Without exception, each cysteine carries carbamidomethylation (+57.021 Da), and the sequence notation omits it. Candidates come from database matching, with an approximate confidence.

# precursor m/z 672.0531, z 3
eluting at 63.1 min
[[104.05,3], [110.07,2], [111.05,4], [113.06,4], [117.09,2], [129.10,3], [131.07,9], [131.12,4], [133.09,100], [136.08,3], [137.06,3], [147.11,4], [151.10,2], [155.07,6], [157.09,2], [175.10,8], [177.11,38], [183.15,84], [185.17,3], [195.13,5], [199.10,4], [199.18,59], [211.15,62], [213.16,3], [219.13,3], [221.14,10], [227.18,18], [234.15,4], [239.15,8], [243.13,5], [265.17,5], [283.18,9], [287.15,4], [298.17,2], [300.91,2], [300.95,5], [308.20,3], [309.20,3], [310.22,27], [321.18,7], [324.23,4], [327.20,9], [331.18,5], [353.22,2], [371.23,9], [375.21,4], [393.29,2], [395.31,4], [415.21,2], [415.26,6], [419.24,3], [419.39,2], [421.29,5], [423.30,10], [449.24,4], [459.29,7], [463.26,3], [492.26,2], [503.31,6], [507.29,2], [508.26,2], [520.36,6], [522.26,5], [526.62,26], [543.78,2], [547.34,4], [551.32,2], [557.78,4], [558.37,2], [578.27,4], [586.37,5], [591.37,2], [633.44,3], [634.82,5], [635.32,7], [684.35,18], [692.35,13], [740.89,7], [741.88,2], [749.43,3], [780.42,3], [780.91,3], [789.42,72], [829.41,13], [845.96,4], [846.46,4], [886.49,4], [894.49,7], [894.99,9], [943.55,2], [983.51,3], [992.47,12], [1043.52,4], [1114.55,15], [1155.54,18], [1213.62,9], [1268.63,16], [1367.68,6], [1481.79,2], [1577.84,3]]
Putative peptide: LLPLPLVIYYHGWQSSK
Certainty: very strong
Calculated monoisotopic mass: 2013.1088 Da | Cleavages seen: 14 of 16 | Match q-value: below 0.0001 | Protein match: S9 family serine peptidase (CKN69_03205, A0A2R7ZQP2) | Position in protein: 25-41 | Protein's organism: Carnobacterium divergens | Precursor neutral mass: 2013.137 Da
Ions assigned: 110.07 (immonium H); 129.10 (y1-H2O); 136.08 (immonium Y); 147.11 (y1); 199.18 (a2); 227.18 (b2); 234.15 (y2); 308.20 (int(PLP)); 310.22 (int(PLV)); 321.18 (y3); 324.23 (b3); 415.21 (y7++); 421.29 (int(LPLP)); 423.30 (int(LPLV)); 449.24 (y4); 520.36 (int(PLPLV)); 578.27 (y9++); 586.37 (int(PLVIY)); 633.44 (int(PLPLVI)); 634.82 (y10++); 635.32 (y10++ iso1); 684.35 (y11++); 692.35 (y6); 740.89 (y12++); 749.43 (int(PLVIYY)); 780.42 (y13-H2O++); 789.42 (y13++); 829.41 (y7); 845.96 (y14++); 846.46 (y14++ iso1); 894.49 (y15++); 894.99 (y15++ iso1); 992.47 (y8); 1155.54 (y9); 1268.63 (y10); 1577.84 (y13)

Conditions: The sample: material: bacterial cells; medium: meat simulation medium; time: exponential growth phase. For digestion, trypsin was used. Fragmentation was carried out by HCD, with Q Exactive HF-X as the instrument.